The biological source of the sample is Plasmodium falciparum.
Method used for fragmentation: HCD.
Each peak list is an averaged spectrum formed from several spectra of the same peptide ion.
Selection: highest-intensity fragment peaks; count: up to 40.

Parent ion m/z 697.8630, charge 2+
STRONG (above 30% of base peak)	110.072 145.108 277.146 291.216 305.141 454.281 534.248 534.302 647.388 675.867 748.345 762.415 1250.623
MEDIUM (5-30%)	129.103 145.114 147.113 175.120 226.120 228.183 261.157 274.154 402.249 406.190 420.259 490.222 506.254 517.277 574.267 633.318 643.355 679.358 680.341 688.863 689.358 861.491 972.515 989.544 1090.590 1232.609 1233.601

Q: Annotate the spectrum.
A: y1 +K(itraq4) (291.216) | y2 +E (420.259) | y3 +N (534.302) | y4 +I (647.388) | y5 +D (762.415) | y6 +V (861.491) | y7 +Q (989.544) | y8 +T (1090.590) | b1 +(itraq4)-C(cam) (305.141) | b2 +T (406.190) | b3 +Q (534.248) | b4 +V (633.318) | b5 +D (748.345) | y2-H2O (402.249) | y3-NH3 (517.277) | y7-NH3 (972.515) | a1 (277.146) | a3 (506.254) | prec-H2O++ (688.863) | prec-NH3++ (689.358) | whole tag (145.108)

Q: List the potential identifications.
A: (itraq4)-C(cam)TQVDINEK(itraq4)
Confidence: very high
Next best: none found

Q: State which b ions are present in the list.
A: b1, b2, b3, b4 and b5.

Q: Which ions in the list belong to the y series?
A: y1, y2, y3, y4, y5, y6, y7 and y8.

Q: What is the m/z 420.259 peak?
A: Ion: y2. m/z: 420.259. Corresponds to the last 2 residues (EK), charge 1+.